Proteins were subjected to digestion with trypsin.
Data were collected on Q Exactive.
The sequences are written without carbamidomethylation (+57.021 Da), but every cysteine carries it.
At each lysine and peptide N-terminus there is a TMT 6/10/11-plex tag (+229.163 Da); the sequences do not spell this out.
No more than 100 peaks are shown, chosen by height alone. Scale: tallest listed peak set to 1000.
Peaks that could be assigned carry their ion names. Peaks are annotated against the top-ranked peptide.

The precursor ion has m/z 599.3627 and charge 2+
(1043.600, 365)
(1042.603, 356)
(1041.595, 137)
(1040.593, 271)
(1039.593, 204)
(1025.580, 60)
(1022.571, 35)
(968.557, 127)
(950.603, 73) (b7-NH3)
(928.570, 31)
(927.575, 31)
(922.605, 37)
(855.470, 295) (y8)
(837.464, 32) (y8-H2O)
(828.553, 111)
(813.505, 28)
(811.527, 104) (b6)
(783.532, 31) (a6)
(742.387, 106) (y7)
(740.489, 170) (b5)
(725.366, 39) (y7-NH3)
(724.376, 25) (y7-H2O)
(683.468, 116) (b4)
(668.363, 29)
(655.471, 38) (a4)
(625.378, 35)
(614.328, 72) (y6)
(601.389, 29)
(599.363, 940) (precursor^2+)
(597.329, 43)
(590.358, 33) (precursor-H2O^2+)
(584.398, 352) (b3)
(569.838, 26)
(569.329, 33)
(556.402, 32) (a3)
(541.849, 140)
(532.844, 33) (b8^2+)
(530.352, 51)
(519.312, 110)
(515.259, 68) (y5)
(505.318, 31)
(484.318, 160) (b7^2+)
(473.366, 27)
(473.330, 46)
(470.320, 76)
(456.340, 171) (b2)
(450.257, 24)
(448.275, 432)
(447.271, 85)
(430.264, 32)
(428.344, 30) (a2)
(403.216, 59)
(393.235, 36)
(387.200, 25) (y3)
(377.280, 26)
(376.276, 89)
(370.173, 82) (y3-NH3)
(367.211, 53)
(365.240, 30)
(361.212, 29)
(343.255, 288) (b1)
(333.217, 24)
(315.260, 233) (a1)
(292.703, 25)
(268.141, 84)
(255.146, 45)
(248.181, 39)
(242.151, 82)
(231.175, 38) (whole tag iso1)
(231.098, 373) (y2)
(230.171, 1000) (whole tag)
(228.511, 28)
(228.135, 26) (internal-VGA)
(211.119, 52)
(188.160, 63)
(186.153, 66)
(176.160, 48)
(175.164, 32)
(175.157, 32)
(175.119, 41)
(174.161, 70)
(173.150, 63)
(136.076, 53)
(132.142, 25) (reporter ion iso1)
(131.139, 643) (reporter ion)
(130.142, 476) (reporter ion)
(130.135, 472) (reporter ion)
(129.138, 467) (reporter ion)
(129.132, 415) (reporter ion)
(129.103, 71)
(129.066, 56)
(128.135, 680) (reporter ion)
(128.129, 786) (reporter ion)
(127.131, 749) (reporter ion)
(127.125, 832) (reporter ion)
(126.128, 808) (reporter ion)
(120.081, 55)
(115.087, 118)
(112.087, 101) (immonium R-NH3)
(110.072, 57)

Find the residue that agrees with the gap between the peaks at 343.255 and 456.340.
Observed difference: 113.085. Matching residue: leucine or isoleucine (L/I). Residue mass: 113.084.

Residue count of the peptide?
The peptide is 9 residues long.

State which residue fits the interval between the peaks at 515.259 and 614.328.
Gap of 99.069 observed, consistent with residue mass 99.068 for valine (V).

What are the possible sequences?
{"IIQVGARPD": "very high, 99%"}